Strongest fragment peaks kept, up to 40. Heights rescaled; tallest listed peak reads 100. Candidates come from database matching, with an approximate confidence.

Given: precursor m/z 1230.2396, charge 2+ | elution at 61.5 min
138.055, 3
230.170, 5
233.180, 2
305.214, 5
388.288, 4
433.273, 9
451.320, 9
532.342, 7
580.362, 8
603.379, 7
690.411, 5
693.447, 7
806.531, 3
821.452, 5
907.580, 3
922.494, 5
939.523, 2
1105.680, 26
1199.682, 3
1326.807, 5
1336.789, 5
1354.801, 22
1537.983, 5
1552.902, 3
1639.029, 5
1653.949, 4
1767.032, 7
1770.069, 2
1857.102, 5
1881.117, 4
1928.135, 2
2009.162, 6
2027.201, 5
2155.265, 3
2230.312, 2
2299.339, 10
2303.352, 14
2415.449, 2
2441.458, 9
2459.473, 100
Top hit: (+304.21)-QVASMTK(+304.21)PTTIIEK(+304.21), 0.99
Modified residues: a TMTpro tag on the N-terminus, a TMTpro tag on K7 and a TMTpro tag on K14 | Elemental formula: C91[13C]21H194N20[15N]6O31S | Calculated mass: 2458.4651 Da | Error: -0.2 ppm | Intensity explained: 81% | Cleavages seen: 12 of 13 | Source protein: Fatty acid-binding protein, heart (Fabp3, P07483) | Location: 32-45 | Protein's organism: Rattus norvegicus | Order not shown by the fragments: P8-T9
Peak identities: 305.214 -> intact tag, 433.273 -> b1, 451.320 -> y1, 532.342 -> b2, 580.362 -> y2, 603.379 -> b3, 690.411 -> b4, 693.447 -> y3, 806.531 -> y4, 821.452 -> b5, 907.580 -> y5, 922.494 -> b6, 1105.680 -> y7, 1326.807 -> a7, 1336.789 -> b7-H2O, 1354.801 -> b7, 1537.983 -> y8, 1552.902 -> b9, 1639.029 -> y9, 1653.949 -> b10, 1767.032 -> b11, 1770.069 -> y10, 1857.102 -> y11, 1928.135 -> y12, 2009.162 -> b13, 2027.201 -> y13, 2459.473 -> p

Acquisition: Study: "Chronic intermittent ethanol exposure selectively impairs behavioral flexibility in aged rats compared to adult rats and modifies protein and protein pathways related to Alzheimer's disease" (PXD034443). The specimen is from Rattus norvegicus. Recorded for this sample: material: hippocampus; time: young adult (8 weeks old at start); tmt mix: ethanol gavage and water gavage rats; fraction: 14. The proteins had been digested by trypsin. MS used: Q Exactive HF.